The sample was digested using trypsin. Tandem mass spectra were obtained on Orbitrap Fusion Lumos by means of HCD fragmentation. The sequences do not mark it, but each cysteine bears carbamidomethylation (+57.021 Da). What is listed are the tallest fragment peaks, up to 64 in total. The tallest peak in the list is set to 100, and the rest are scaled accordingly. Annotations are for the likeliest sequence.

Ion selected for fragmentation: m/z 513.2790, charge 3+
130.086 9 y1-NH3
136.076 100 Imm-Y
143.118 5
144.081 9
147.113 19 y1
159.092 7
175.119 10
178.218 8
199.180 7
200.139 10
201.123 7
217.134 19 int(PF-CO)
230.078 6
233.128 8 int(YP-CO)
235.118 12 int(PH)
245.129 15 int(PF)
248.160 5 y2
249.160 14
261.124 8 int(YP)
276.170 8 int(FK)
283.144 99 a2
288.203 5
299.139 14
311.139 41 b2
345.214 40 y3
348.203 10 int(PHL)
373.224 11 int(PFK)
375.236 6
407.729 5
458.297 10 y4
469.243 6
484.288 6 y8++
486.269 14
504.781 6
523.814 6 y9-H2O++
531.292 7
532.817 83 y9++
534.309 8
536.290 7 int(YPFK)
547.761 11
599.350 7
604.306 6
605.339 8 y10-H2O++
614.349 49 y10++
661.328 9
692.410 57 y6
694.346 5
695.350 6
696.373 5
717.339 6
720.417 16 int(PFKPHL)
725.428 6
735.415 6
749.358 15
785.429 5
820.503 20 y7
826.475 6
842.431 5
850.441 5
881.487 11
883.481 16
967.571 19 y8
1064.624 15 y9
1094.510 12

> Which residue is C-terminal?
Residue: lysine (K).

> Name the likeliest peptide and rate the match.
FYYPFKPHLPTK (secure, 99%)